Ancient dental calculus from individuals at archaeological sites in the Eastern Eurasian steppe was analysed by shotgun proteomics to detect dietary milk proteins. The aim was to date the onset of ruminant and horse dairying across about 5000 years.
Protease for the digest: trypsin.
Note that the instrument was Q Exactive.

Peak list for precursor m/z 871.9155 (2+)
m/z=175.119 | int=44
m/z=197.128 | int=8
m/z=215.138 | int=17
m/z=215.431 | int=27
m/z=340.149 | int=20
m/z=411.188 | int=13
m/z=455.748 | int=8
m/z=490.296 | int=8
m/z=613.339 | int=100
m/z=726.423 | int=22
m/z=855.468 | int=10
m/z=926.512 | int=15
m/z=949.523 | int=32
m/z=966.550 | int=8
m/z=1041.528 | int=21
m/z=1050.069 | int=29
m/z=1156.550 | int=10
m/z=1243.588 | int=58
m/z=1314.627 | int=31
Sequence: EIDAASDDAELPAGVNR
Certainty: almost certain, 99%
Theoretical neutral mass: 1741.8119 Da | Mass error: +2.6 ppm | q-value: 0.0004 | Measured neutral mass: 1741.816 Da
Assignments: 175.12 (y1); 613.34 (y6); 726.42 (y7); 855.47 (y8); 926.51 (y9); 1041.53 (y10); 1156.55 (y11); 1243.59 (y12); 1314.63 (y13); 340.15 (b3-H2O); 411.19 (b4-H2O); 215.14 (a2)